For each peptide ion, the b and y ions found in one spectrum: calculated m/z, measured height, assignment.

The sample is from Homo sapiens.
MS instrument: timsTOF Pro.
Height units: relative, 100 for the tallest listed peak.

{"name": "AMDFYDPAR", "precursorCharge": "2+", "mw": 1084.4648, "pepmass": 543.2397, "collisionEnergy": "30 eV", "Mz": [318.112, 343.209, 458.236, 621.299, 768.367, 840.323, 883.394], "rel": [37, 84, 42, 55, 68, 32, 100], "label": ["b3+", "y3+", "y4+", "y5+", "y6+", "b7+", "y7+"]}

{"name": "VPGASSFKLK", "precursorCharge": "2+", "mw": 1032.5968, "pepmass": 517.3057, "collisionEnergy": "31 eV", "Mz": [325.187, 412.219, 535.360, 622.392, 709.424, 837.483, 887.499, 934.536], "rel": [69, 100, 58, 40, 35, 62, 7, 69], "label": ["b4+", "b5+", "y4+", "y5+", "y6+", "y8+", "b9+", "y9+"]}

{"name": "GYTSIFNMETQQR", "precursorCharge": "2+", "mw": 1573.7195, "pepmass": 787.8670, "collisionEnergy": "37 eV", "Mz": [409.172, 431.236, 532.284, 661.326, 669.324, 783.367, 792.367, 906.410, 914.408, 1053.478, 1166.562, 1253.594, 1354.642], "rel": [35, 62, 47, 82, 36, 34, 43, 38, 25, 100, 74, 38, 53], "label": ["b4+", "y3+", "y4+", "y5+", "b6+", "b7+", "y6+", "y7+", "b8+", "y8+", "y9+", "y10+", "y11+"]}

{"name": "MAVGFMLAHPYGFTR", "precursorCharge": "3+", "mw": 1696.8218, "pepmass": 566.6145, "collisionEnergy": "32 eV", "Mz": [302.153, 370.690, 423.235, 439.219, 474.738, 479.736, 480.257, 531.280, 596.800, 643.320, 670.334, 698.845, 740.373, 748.379, 783.898, 877.432, 948.469, 1061.553, 1192.593], "rel": [23, 57, 9, 25, 30, 30, 24, 24, 18, 18, 31, 100, 82, 25, 24, 47, 34, 14, 20], "label": ["b3+", "y6++", "y3+", "y7++", "y8++", "b9++", "y4+", "y9++", "y10++", "y5+", "y11++", "y12++", "y6+", "y13++", "y14++", "y7+", "y8+", "y9+", "y10+"]}

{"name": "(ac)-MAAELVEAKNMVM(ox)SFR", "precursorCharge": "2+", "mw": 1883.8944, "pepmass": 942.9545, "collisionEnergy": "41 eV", "Mz": [409.219, 655.323, 985.502, 1099.545, 1228.581, 1329.654], "rel": [55, 100, 45, 52, 53, 47], "label": ["y3+", "y5+", "b9+", "b10+", "y10+", "b12+"]}

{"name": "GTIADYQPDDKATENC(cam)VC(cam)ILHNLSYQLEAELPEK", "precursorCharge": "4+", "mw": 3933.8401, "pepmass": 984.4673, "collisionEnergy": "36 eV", "Mz": [373.208, 458.225, 486.292, 610.314, 615.335, 621.288, 653.830, 686.372, 749.346, 815.415, 892.465, 928.499, 939.912, 1029.022, 1056.557, 1330.638], "rel": [82, 25, 84, 85, 59, 83, 75, 92, 60, 56, 100, 19, 8, 56, 85, 28], "label": ["y3+", "b5+", "y4+", "y10++", "y5+", "b6+", "y11++", "y6+", "b7+", "y7+", "y15++", "y8+", "b17++", "y17++", "y9+", "y22++"]}

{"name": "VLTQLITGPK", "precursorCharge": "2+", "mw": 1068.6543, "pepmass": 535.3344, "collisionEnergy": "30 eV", "Mz": [301.187, 314.207, 402.235, 515.319, 555.350, 628.403, 756.461, 857.509, 970.593], "rel": [57, 44, 100, 61, 22, 99, 68, 47, 88], "label": ["y3+", "b3+", "y4+", "y5+", "b5+", "y6+", "y7+", "y8+", "y9+"]}